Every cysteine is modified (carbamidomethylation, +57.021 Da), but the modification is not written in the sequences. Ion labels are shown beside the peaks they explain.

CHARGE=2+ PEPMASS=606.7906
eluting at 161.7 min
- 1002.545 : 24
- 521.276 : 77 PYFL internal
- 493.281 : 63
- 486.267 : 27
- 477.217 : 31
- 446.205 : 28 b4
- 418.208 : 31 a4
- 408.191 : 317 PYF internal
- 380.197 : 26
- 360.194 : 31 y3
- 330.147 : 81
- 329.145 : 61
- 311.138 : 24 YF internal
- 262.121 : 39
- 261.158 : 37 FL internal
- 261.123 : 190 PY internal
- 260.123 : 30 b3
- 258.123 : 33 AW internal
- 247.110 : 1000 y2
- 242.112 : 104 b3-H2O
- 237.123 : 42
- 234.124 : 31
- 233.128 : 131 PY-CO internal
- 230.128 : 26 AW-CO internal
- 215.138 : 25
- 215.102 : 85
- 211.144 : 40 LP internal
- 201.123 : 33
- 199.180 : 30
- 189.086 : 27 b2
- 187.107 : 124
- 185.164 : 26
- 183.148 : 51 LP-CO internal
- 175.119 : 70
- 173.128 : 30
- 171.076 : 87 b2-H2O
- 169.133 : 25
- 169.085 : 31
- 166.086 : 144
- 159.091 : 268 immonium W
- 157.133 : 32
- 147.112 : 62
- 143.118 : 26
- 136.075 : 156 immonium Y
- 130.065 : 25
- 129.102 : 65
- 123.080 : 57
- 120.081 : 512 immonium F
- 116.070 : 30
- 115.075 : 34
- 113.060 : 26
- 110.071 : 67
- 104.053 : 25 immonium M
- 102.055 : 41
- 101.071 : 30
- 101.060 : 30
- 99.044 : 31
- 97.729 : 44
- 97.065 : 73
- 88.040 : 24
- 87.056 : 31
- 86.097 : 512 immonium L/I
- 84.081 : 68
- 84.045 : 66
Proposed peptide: STAWPYFLPM
Reliability: 98%
Close rivals: none close
PTMs: none
Error: -1.5 ppm
Source protein: V-type proton ATPase subunit H (Atp6v1h, Q8BVE3)
Location: 120-129
Observed mass: 1211.567 Da
Termini: one end was not made by the enzyme
Residues the ladder does not order: S1-T2, P5-F7, P9-M10

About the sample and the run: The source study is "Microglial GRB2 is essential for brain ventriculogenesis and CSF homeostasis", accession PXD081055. The sample was obtained from Mus musculus. Whole brain lysed in RIPA, reduced, alkylated, chloroform/methanol precipitated, LysC/trypsin digested, C18 desalted; nanoLC (nanoACQUITY C18, 180 min gradient) on Q Exactive Plus, data-dependent top-20 HCD, label-free quantification. The sample: material: whole brain; genotype: microglia-specific Grb2 knockout (Cx3cr1-Cre Grb2 fl/fl); health: hydrocephalus. Proteolysis: trypsin. Fragmentation: HCD; instrument: Q Exactive Plus.